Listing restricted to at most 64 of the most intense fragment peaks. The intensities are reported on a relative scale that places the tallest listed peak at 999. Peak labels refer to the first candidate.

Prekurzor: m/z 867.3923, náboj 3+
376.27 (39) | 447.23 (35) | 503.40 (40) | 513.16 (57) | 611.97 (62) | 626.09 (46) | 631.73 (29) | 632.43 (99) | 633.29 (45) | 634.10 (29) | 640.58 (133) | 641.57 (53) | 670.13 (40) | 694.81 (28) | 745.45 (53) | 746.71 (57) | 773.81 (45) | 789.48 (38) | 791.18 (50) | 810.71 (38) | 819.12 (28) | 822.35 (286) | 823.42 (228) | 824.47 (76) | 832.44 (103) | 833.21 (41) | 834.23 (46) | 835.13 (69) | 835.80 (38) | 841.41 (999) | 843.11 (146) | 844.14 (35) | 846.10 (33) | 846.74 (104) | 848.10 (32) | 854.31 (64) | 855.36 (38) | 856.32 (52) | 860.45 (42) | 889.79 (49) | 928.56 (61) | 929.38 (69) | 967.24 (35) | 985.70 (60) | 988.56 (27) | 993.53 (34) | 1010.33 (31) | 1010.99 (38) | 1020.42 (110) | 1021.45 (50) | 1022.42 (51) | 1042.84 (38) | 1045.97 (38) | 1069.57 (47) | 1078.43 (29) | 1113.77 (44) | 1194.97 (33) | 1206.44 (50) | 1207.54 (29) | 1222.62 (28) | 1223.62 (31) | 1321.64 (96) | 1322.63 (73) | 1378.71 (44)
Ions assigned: 503.40 -> b2, 513.16 -> y4, 611.97 -> y11 2+, 632.43 -> b3, 633.29 -> b3 13C, 640.58 -> y12 2+, 745.45 -> b4, 822.35 -> y7, 832.44 -> a5, 860.45 -> b5, 928.56 -> y16 2+, 1020.42 -> b6, 1021.45 -> b6 13C, 1206.44 -> b7, 1207.54 -> b7 13C, 1222.62 -> y11, 1321.64 -> b8, 1322.63 -> b8 13C, 1378.71 -> b9
Proposed peptide: (tmt)-C(cam)IELDC(cam)WDGPDGMPVIYHGH [0.99]
Modified residues: a TMT 6/10/11-plex tag on the N-terminus, carbamidomethylation on C1 and carbamidomethylation on C6; Chemical formula: C111[13C]4H167N28[15N]O34S3; Monoisotopic mass: 2599.1497 Da; Explained intensity: 31%; Backbone bonds with an ion: 10 of 19; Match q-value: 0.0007; Protein match: 1-phosphatidylinositol 4,5-bisphosphate phosphodiesterase gamma-1 (PLCG1, P19174); Location: 363-382; Species: Homo sapiens; Neutral mass: 2599.155 Da; Cleavage: one end was not made by the enzyme

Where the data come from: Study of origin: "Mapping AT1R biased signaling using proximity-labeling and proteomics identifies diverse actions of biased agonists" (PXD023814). The sample analysed here came from Homo sapiens. Conditions of this sample: material: cells (streptavidin-enriched proximity-labeled proteins); genotype: doxycycline-inducible AT1R-APEX overexpression; extract: biotin-streptavidin enrichment; method: TMT multiplexed labeling, Orbitrap. Peptides were produced with trypsin as the protease. The method of fragmentation was CID. Fragment tolerance: 0.5 m/z.